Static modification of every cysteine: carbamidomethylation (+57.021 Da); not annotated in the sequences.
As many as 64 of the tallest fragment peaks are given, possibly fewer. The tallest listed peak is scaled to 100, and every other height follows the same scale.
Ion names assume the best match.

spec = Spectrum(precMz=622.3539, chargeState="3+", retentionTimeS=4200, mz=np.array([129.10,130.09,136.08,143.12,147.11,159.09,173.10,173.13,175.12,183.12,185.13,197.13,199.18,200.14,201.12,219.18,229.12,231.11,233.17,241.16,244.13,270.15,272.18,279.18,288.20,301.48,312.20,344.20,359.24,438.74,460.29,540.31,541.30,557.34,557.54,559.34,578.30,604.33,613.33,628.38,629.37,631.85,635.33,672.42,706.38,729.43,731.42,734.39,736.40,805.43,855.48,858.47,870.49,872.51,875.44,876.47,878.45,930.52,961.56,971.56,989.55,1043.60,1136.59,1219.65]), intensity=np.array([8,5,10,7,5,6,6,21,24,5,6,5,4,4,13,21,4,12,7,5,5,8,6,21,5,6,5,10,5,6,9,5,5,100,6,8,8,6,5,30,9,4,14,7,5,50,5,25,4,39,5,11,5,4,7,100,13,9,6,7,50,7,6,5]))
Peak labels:
- y1+, 175.12
- LA internal, 185.13
- b2+, 241.16
- TAP internal, 270.15
- y5++, 279.18
- y2+, 288.20
- b3+, 312.20
- y3+, 359.24
- b9++, 438.74
- y4+, 460.29
- y5+, 557.34
- b5+, 578.30
- y6+, 628.38
- y7+, 729.43
- b7+, 734.39
- b8+, 805.43
- b9+, 876.47
- a10+, 961.56
- b10+, 989.55
- y10-NH3+, 1043.60
- b12-H2O+, 1219.65
Likeliest peptide: (fo)-VLAEHGVAALFTAPTAIR
ID confidence: 85%
Also possible: another sequence or form (prob. 15%)
Modifications: formylation on the N-terminus | Formula: C85H137N23O24 | Monoisotopic mass: 1864.0207 Da | Precursor error: +10.3 ppm | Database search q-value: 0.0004 | Taxon: Homo sapiens | Observed mass: 1864.040 Da

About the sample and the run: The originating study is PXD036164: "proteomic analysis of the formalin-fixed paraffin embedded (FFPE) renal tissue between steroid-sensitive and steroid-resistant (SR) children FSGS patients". Origin (species): Homo sapiens. The sample: material: kidney biopsy, formalin-fixed paraffin-embedded; clinical group: focal segmental glomerulosclerosis (children). Peptides were generated by digestion with trypsin. MS2 spectra: HCD, acquired on Q Exactive HF.